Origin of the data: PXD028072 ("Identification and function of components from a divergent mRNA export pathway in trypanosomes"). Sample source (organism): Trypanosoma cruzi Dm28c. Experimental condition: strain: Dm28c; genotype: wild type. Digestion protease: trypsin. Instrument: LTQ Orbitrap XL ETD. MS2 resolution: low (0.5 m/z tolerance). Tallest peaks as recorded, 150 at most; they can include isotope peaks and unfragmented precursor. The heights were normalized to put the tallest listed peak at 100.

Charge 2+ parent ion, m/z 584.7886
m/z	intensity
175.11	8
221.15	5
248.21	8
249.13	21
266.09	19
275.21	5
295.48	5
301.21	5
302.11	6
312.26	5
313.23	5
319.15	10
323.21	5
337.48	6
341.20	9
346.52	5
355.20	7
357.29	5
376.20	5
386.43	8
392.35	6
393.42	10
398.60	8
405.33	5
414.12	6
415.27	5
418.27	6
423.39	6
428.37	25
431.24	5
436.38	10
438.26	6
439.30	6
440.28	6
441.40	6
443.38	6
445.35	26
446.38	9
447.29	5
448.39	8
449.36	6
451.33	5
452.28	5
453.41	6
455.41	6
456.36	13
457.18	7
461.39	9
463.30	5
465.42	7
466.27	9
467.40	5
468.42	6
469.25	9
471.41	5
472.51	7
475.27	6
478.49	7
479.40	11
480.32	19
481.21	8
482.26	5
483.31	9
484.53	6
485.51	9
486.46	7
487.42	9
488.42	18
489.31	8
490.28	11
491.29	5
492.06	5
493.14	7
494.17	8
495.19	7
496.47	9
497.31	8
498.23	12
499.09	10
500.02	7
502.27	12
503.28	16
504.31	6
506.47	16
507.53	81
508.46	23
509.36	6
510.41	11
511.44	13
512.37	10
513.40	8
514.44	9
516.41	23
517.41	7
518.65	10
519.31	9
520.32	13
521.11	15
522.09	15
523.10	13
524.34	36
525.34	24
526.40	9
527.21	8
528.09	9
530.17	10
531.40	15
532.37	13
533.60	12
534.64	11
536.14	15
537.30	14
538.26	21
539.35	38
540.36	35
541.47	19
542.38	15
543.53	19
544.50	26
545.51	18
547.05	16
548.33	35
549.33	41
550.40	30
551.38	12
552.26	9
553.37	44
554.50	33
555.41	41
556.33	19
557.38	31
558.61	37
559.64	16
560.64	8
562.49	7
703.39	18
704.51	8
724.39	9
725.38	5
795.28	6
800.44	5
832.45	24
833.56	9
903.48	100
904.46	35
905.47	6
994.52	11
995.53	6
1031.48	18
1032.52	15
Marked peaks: 175.11: y1 +R, 445.35: y4 +AAK, 703.39: y6 +EE, 832.45: y7 +E, 903.48: y8 +A, 1031.48: y9 +Q, 516.41: y9++, 266.09: b2 +HQ, 466.27: b4 +AE, 724.39: b6 +EE, 795.28: b7 +A, 994.52: b9 +AK, 357.29: y3-NH3, 248.21: b2-H2O, 249.13: b2-NH3, 319.15: b3-H2O, 438.26: a4, 446.38: y4 M+1, 704.51: y6 M+1, 725.38: b6 M+1, 833.56: y7 M+1, 904.46: y8 M+1, 995.53: b9 M+1, 1032.52: y9 M+1
Peptide: HQAEEEAAKR
Estimated confidence: 0.99
Other possibilities: n/a
PTMs: none
Formula: C47H77N17O18
Theoretical neutral mass: 1167.5632 Da
Mass error: -0.5 ppm
From protein: Transmembrane protein (TCDM_02512, V5BLW5)
Taxon: Trypanosoma cruzi
Observed mass: 1167.563 Da
Order not fixed by the main ion series: A8-K9